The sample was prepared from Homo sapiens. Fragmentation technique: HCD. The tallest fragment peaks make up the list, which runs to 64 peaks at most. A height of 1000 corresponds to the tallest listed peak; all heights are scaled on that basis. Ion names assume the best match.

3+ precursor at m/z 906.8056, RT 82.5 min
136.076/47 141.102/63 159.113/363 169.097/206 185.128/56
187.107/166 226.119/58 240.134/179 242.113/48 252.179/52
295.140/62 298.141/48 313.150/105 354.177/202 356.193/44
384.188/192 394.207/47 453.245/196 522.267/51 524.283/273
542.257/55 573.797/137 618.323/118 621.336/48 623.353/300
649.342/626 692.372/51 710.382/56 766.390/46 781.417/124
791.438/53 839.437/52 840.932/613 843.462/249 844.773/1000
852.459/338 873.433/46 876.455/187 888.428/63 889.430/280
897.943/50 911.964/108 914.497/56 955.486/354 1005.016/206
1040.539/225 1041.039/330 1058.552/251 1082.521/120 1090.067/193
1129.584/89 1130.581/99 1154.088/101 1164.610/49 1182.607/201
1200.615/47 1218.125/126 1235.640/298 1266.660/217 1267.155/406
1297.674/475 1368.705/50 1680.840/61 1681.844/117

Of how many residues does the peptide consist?
It has 32 residues.

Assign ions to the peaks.
843.46	y8
914.50	y9
1058.55	y11
1129.58	y12
1200.62	y13
1297.67	y14
649.34	y14^2+
1368.71	y15
1680.84	y19
840.93	y19^2+
876.46	y20^2+
911.96	y21^2+
955.49	y22^2+
1005.02	y23^2+
1040.54	y24^2+
1090.07	y25^2+
1154.09	y27^2+
1182.61	y28^2+
1218.13	y29^2+
1266.66	y30^2+
844.77	y30^3+
187.11	b2
710.38	b9
169.10	b2-18
394.21	b5-18
522.27	b7-18
621.34	b8-18
692.37	b9-18
791.44	b10-18
159.11	a2
226.12	internal PAG
240.13	internal AAP
242.11	internal PGS
313.15	internal APGS
354.18	internal PAGGA
384.19	internal PGSAA
453.25	internal PAGGAV
1041.04	y24^2+ isotope
1130.58	y12 isotope
1267.16	y30^2+ isotope
1681.84	y19 isotope

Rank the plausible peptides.
SVPAGGAVAVSAAPGSAAPAAGSAPAAAEEKK, probability 0.99